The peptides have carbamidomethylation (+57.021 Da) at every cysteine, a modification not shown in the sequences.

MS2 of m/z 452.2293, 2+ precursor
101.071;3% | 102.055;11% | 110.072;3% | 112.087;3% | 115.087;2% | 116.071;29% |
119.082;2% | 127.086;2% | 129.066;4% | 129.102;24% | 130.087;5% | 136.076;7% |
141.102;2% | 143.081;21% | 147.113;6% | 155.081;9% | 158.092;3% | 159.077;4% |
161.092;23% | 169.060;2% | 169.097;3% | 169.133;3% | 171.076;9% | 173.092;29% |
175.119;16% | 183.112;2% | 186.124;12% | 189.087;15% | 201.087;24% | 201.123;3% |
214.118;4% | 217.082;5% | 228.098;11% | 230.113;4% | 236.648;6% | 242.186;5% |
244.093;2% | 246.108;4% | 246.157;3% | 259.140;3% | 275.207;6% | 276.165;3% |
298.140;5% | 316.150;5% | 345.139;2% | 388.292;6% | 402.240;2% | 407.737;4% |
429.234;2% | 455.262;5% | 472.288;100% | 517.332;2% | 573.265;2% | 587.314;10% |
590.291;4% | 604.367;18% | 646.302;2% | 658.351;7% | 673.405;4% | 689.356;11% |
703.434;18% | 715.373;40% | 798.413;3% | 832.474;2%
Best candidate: STQDSLPR (75%)
What each peak is: 101.07 -> imm. Q | 112.09 -> imm. R-NH3 | 158.09 -> y1-NH3 | 161.09 -> a2 | 171.08 -> b2-H2O | 175.12 -> y1 | 189.09 -> b2 | 236.65 -> y4++ | 298.14 -> internal-DSL-H2O | 316.15 -> internal-DSL | 345.14 -> internal-TQD | 455.26 -> y4-NH3 | 472.29 -> y4 | 587.31 -> y5 | 715.37 -> y6 | 798.41 -> y7-H2O

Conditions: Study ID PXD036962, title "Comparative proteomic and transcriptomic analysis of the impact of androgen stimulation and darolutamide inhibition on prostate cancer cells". This sample is of Homo sapiens origin. Conditions of this sample: strain: VCaP; material: prostate cancer cell line. Peptides were produced with trypsin as the protease. Acquired on Q Exactive Plus with HCD.